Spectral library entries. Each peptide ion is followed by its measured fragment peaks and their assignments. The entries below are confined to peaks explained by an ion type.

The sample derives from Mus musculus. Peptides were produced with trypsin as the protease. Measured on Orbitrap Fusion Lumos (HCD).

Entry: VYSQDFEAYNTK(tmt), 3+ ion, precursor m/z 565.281
1. 120.081 15 imm. F
2. 136.076 100 imm. Y
3. 188.103 2 internal SQ-CO
4. 198.087 2 internal SQ-H2O
5. 201.087 2 internal EA
6. 207.113 5 internal AY-CO
7. 216.098 7 internal SQ
8. 230.170 18 intact tag
9. 233.092 2 internal YS-H2O
10. 235.108 9 internal AY
11. 235.144 22 a2
12. 244.093 3 internal QD
13. 249.123 2 internal FE-CO
14. 251.103 2 internal YS
15. 263.103 6 internal DF
16. 263.139 7 b2
17. 277.118 7 internal FE
18. 278.113 3 internal YN
19. 287.181 4 y3-H2O++
20. 287.674 3 y3-NH3++
21. 313.114 2 internal SQD-H2O
22. 331.125 15 internal SQD
23. 348.155 4 internal FEA
24. 374.135 3 internal DFE-H2O
25. 376.276 37 y1
26. 391.161 2 internal QDF
27. 392.145 9 internal DFE
28. 450.198 3 internal AYNT
29. 459.312 5 y2-H2O
30. 463.182 5 internal DFEA
31. 477.323 36 y2
32. 478.193 2 internal SQDF
33. 494.188 6 internal YSQD
34. 520.203 2 internal QDFE
35. 573.356 15 y3-H2O
36. 574.339 25 y3-NH3
37. 575.246 2 b5-H2O
38. 591.366 44 y3
39. 593.256 5 b5
40. 736.418 6 y4-H2O
41. 737.403 12 y4-NH3
42. 754.428 13 y4
43. 807.454 4 y5-H2O
44. 808.440 7 y5-NH3
45. 825.465 7 y5
46. 869.366 1 b7
47. 936.497 3 y6-H2O
48. 937.482 3 y6-NH3
49. 954.507 3 y6
50. 1084.549 2 y7-NH3
51. 1101.575 2 y7
Match probability: 99%

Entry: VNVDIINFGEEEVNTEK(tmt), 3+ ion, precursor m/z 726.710
1. 120.081 16 imm. F
2. 159.076 4 internal GE-CO
3. 186.124 11 a2
4. 187.071 10 internal GE
5. 197.092 10 b2-NH3
6. 198.088 3 internal NT-H2O
7. 201.123 10 internal DI-CO
8. 205.097 4 internal FG
9. 213.087 3 internal TE-H2O
10. 214.119 67 b2
11. 215.103 4 internal VD
12. 216.098 4 internal NT
13. 228.134 8 internal IN
14. 229.118 14 internal DI
15. 230.170 30 intact tag
16. 231.098 5 internal TE
17. 234.124 13 internal NF-CO
18. 241.082 14 internal EE-H2O
19. 244.157 3 y2-H2O++
20. 259.093 16 internal EE
21. 262.119 12 internal NF
22. 298.103 4 internal GEE-H2O
23. 313.187 7 b3
24. 316.114 8 internal GEE
25. 319.140 6 internal NFG
26. 328.187 9 internal VDI
27. 329.146 22 internal NVD
28. 334.140 7 internal FGE
29. 341.219 3 internal IIN
30. 342.202 6 internal DII
31. 351.703 7 y4-H2O++
32. 352.195 3 y4-NH3++
33. 370.125 4 internal EEE-H2O
34. 376.276 84 y1
35. 388.135 3 internal EEE
36. 411.188 11 b4-NH3
37. 428.214 30 b4
38. 442.230 19 internal NVDI
39. 445.156 5 internal GEEE
40. 448.183 5 internal NFGE
41. 463.183 7 internal FGEE
42. 487.308 10 y2-H2O
43. 505.318 71 y2
44. 513.303 7 a5
45. 524.272 6 b5-NH3
46. 541.298 17 b5
47. 588.355 9 y3-H2O
48. 606.366 55 y3
49. 637.355 3 b6-NH3
50. 654.381 7 b6
51. 702.397 28 y4-H2O
52. 703.382 42 y4-NH3
53. 720.408 100 y4
54. 751.401 4 b7-NH3
55. 768.424 6 b7
56. 801.465 9 y5-H2O
57. 802.451 16 y5-NH3
58. 819.476 31 y5
59. 915.490 5 b8
60. 930.509 7 y6-H2O
61. 931.492 7 y6-NH3
62. 948.518 15 y6
63. 1059.549 6 y7-H2O
64. 1060.536 6 y7-NH3
65. 1077.560 8 y7
66. 1188.588 4 y8-H2O
67. 1245.611 7 y9-H2O
68. 1246.598 7 y9-NH3
69. 1263.626 6 y9
70. 1410.687 4 y10
Match probability: 99%

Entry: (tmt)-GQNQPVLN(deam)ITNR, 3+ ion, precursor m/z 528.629
1. 158.092 9 y1-NH3
2. 169.133 28 internal PV-CO
3. 175.119 25 y1
4. 197.128 9 internal PV
5. 201.123 6 internal LN(deam)-CO
6. 216.098 4 internal TN
7. 229.118 8 internal LN(deam)
8. 230.170 27 intact tag
9. 272.136 5 y2-NH3
10. 287.191 34 b1
11. 329.179 14 internal ITN
12. 373.183 12 y3-NH3
13. 387.256 8 a2
14. 390.209 15 y3
15. 398.224 8 b2-NH3
16. 415.250 56 b2
17. 486.267 5 y4-NH3
18. 501.298 13 a3
19. 503.293 89 y4
20. 512.266 9 b3-NH3
21. 601.294 9 y5-NH3
22. 618.320 78 y5
23. 629.357 29 a4
24. 640.325 19 b4-NH3
25. 657.352 100 b4
26. 713.393 4 y6-H2O
27. 714.379 8 y6-NH3
28. 731.404 91 y6
29. 825.477 5 a6
30. 830.472 16 y7
31. 836.445 6 b6-NH3
32. 853.471 13 b6
33. 910.497 4 y8-NH3
34. 927.525 38 y8
Match probability: 99%

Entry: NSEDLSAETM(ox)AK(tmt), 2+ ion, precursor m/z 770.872
1. 174.087 13 a2
2. 184.072 6 b2-H2O
3. 185.056 5 b2-NH3
4. 202.082 27 b2
5. 230.170 16 intact tag
6. 288.119 2 internal SAE
7. 298.140 5 internal DLS-H2O
8. 313.115 9 b3-H2O
9. 314.099 16 b3-NH3
10. 316.151 3 internal DLS
11. 331.125 10 b3
12. 332.109 22 internal SED
13. 376.276 37 y1
14. 428.142 11 b4-H2O
15. 429.126 16 b4-NH3
16. 445.193 2 internal SEDL
17. 446.152 28 b4
18. 447.313 44 y2
19. 530.350 30 y3-CH4SO
20. 531.242 4 a5
21. 541.226 3 b5-H2O
22. 542.210 3 b5-NH3
23. 559.236 3 b5
24. 594.349 17 y3
25. 628.258 2 b6-H2O
26. 631.398 61 y4-CH4SO
27. 677.386 2 y4-H2O
28. 695.396 32 y4
29. 760.440 54 y5-CH4SO
30. 806.428 5 y5-H2O
31. 824.439 23 y5
32. 831.477 63 y6-CH4SO
33. 877.465 2 y6-H2O
34. 895.476 25 y6
35. 918.509 100 y7-CH4SO
36. 964.497 6 y7-H2O
37. 982.507 34 y7
38. 1031.593 19 y8-CH4SO
39. 1095.592 6 y8
40. 1146.620 21 y9-CH4SO
41. 1210.618 6 y9
42. 1275.662 4 y10-CH4SO
Match probability: 99%

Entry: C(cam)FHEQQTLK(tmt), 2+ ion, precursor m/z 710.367
1. 120.081 7 imm. F
2. 133.043 5 a1
3. 230.170 44 intact tag
4. 239.114 16 internal HE-CO
5. 249.098 13 internal HE-H2O
6. 267.109 39 internal HE
7. 280.112 33 a2
8. 285.135 12 internal FH
9. 376.276 84 y1
10. 377.156 12 internal HEQ-H2O
11. 395.168 10 internal HEQ
12. 427.155 18 b3-H2O
13. 445.165 90 b3
14. 489.360 47 y2
15. 546.212 8 a4
16. 556.817 47 y7++
17. 574.209 37 b4
18. 590.408 73 y3
19. 700.455 11 y4-H2O
20. 701.360 7 prec-H2O++
21. 701.440 24 y4-NH3
22. 702.268 18 b5
23. 718.466 53 y4
24. 828.514 17 y5-H2O
25. 829.499 35 y5-NH3
26. 846.525 81 y5
27. 931.374 8 b7
28. 957.561 12 y6-H2O
29. 958.547 6 y6-NH3
30. 975.567 100 y6
31. 1112.626 19 y7
Match probability: 99%